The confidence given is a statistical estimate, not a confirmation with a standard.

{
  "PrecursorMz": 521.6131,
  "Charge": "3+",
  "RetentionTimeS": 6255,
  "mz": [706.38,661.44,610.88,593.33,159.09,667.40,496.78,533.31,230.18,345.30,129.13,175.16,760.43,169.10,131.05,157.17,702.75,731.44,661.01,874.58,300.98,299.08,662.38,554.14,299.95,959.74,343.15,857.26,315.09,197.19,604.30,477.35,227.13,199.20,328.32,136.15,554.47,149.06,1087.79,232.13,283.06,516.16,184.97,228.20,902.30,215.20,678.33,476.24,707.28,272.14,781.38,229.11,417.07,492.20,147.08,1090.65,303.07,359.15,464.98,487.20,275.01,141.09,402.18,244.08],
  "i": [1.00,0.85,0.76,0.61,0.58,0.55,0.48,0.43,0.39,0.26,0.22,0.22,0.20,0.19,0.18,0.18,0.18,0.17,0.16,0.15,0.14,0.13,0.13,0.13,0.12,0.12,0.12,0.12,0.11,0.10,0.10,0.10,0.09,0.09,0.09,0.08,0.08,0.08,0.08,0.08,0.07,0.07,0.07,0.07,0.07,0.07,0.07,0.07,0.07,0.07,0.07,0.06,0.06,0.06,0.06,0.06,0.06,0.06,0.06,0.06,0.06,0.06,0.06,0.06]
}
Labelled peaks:
175.16 → y1
232.13 → y2
345.30 → y3
476.24 → y4
533.31 → y5
604.30 → y6
661.44 → y7
760.43 → y8
554.14 → y11^2+
610.88 → y12^2+
667.40 → y13^2+
702.75 → y14^2+
731.44 → y15^2+
159.09 → b2
230.18 → b3
343.15 → b4
593.33 → b6
706.38 → b7
402.18 → b8^2+
157.17 → y1-H2O
215.20 → y2-NH3
328.32 → y3-NH3
1090.65 → y11-NH3
141.09 → b2-H2O
131.05 → a2
662.38 → y7 M+1
707.28 → b7 M+1
Call: TGAIIDIPVGAGMLGR plus a sodium ion in place of a proton (+21.982 Da), site not determined
Probability correct: 0.90
Protein match: ATP synthase subunit alpha (AB1Y20_004605, A0AB34IZR1); Protein's organism: Prymnesium parvum; Measured neutral mass: 1561.817 Da

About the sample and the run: Biological source: Prymnesium parvum. Recorded for this sample: strain: 12B1; material: lyophilized cell pellet; extract: tryptic peptides (urea/SDS lysate). The digest was prepared with trypsin. Which instrument and fragmentation? Orbitrap Fusion and HCD. Fragment tolerance: 0.5 m/z.